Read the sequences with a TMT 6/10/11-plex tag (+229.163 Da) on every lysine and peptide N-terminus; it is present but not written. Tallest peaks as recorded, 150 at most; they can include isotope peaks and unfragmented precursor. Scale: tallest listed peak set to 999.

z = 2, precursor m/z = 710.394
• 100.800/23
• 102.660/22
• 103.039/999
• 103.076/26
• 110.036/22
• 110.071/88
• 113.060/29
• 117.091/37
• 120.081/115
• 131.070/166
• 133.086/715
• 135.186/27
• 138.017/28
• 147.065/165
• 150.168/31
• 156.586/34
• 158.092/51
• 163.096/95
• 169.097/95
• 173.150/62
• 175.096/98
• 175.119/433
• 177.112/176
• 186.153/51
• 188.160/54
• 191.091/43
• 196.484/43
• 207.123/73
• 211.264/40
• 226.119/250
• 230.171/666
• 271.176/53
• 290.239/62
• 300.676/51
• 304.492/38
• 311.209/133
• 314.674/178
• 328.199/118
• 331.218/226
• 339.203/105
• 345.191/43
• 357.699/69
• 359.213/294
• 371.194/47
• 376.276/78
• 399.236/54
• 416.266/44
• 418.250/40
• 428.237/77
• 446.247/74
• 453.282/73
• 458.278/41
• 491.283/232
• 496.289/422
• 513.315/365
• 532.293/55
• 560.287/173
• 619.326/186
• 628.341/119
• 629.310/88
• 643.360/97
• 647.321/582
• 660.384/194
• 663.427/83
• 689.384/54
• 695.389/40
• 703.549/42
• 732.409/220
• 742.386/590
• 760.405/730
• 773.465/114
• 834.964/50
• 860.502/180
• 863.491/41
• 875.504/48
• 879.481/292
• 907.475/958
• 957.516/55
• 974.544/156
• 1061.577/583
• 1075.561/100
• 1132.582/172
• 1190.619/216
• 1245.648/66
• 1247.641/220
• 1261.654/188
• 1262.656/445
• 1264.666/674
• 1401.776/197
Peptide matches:
  ESNSLFPAGIR - 99%
Monoisotopic mass: 1418.7721 Da
Intensity explained: 54%
Bond coverage: 10 of 10
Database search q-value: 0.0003
Measured neutral mass: 1418.773 Da
Stretches of unproven order: none
Explained peaks:
immonium F	120.081
y1-NH3	158.092
int. PA	169.097
y1	175.119
int. PAG	226.119
cleaved tag	230.171
y2-NH3	271.176
y3-NH3	328.199
a1	331.218
int. PAGI	339.203
b1	359.213
y4-NH3	399.236
y4	416.266
a2	418.250
b2-H2O	428.237
b2	446.247
y5-NH3	496.289
y5	513.315
a3	532.293
b3	560.287
a4	619.326
b4-H2O	629.310
y6-NH3	643.360
b4	647.321
y6	660.384
a5	732.409
b5	760.405
y7	773.465
y8	860.502
a6	879.481
b6	907.475
y9-NH3	957.516
y9	974.544
y10	1061.577
b8	1075.561
b9	1132.582

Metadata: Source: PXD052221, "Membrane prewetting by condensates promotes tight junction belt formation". The sample derives from Canis lupus familiaris. Conditions of this sample: strain: MDCK-II. Protein cleavage by trypsin. Source instrument: Orbitrap Fusion Lumos.